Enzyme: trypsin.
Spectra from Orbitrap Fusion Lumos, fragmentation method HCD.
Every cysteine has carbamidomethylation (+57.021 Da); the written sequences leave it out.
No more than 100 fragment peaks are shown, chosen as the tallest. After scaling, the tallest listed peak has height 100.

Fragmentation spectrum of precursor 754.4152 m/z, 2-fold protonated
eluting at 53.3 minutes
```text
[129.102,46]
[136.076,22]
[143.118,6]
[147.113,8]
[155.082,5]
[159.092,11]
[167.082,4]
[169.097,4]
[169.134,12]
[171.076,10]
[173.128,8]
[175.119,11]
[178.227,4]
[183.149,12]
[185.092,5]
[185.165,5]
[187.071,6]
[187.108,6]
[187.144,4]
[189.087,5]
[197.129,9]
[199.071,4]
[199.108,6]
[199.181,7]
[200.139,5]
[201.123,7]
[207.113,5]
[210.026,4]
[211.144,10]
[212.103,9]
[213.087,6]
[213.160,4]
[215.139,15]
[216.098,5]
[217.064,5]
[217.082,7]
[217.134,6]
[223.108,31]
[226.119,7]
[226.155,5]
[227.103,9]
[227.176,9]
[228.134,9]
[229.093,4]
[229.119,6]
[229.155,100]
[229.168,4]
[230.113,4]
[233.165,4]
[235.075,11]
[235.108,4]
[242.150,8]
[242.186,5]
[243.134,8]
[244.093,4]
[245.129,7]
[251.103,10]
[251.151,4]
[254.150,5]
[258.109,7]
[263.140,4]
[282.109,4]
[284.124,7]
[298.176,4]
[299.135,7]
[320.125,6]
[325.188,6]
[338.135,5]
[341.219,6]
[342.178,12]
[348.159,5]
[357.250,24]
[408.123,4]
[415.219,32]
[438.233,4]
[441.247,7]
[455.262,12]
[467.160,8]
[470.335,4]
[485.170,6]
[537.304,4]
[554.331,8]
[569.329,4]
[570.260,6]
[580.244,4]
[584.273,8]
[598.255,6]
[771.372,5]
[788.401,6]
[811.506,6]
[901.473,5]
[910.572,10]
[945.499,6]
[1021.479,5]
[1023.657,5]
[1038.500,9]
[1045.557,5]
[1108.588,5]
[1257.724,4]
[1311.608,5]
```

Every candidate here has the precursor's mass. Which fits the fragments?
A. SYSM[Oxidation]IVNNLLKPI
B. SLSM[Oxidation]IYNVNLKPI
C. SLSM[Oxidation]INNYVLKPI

Option: A; peptide: SYSM[Oxidation]IVNNLLKPI. In terms of matched b and y ions, the counts are 12 for A, 5 for B and 5 for C.

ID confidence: 99%
Matched peaks: 136.08 -> imm Y | 211.14 -> y2-H2O | 223.11 -> a2 | 229.16 -> y2 | 251.10 -> b2 | 320.13 -> b3-H2O | 338.14 -> b3 | 341.22 -> NLL internal | 342.18 -> NNL internal | 348.16 -> SM[Oxidation]I internal | 357.25 -> y3 | 441.25 -> IVNN internal | 455.26 -> NNLL internal | 467.16 -> b4-H2O | 470.34 -> y4 | 485.17 -> b4 | 570.26 -> a5 | 580.24 -> b5-H2O | 598.26 -> b5 | 811.51 -> y7 | 910.57 -> y8 | 1023.66 -> y9 | 1038.50 -> b9 | 1257.72 -> y11